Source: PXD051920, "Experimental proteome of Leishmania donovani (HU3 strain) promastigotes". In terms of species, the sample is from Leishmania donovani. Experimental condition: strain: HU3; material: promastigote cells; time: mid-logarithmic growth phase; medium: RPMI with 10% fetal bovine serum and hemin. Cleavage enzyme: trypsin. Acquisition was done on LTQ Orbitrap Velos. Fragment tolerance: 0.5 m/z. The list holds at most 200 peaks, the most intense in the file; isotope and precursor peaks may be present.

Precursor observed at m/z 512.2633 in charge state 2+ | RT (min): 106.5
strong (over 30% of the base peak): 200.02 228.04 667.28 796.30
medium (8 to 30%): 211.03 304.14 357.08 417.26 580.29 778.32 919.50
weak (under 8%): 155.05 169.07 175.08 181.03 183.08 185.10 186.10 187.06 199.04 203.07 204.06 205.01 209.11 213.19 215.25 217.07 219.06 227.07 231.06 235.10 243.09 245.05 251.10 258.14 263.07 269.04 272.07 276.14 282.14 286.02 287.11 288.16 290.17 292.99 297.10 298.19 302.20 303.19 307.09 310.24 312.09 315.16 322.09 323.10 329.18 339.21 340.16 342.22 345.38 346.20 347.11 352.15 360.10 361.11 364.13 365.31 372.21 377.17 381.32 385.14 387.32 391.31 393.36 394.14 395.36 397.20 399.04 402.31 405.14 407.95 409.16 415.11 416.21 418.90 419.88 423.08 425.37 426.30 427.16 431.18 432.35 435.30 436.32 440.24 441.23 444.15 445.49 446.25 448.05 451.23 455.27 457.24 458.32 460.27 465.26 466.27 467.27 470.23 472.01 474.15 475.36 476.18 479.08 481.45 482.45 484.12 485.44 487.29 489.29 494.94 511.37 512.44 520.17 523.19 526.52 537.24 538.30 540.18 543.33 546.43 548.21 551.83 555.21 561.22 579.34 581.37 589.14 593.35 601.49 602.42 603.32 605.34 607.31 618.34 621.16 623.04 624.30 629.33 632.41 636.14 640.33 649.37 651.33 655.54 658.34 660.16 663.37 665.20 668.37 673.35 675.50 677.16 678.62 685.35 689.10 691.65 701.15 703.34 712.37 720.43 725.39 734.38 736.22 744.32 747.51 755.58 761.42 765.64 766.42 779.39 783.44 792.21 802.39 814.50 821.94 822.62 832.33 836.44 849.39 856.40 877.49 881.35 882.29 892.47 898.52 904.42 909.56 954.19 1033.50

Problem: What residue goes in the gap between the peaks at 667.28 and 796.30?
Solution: The peaks are 129.02 apart, matching glutamate (E) with residue mass 129.04.

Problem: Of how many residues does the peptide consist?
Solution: It contains 8 residues.

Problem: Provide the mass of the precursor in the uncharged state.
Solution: The value is 1022.512 Da, the product of (m/z − 1.00728) and 2.

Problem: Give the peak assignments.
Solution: [(175.08, "y1"), (200.02, "a2"), (211.03, "b2-17"), (228.04, "b2"), (304.14, "y2"), (339.21, "b3-18"), (340.16, "b3-17"), (357.08, "b3"), (417.26, "y3"), (427.16, "b4-17"), (444.15, "b4"), (580.29, "y4"), (581.37, "y4 isotope"), (589.14, "b5-18"), (667.28, "y5"), (668.37, "y5 isotope"), (703.34, "b6-17"), (778.32, "y6-18"), (779.39, "y6-18 isotope"), (796.30, "y6"), (849.39, "b7")]

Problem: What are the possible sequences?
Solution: NLESYLER (confidence 99%)

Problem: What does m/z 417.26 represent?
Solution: The ion observed at m/z 417.26 is y3. It represents the last 3 residues (LER), charge 1+.

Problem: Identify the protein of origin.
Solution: Enoyl-CoA delta isomerase 1, mitochondrial (CGC21_11075, E9BN11), residues 335 to 342 (other genes whose proteins hold it: 6).

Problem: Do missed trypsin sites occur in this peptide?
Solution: Zero.

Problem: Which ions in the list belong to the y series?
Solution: y1, y2, y3, y4, y5 and y6.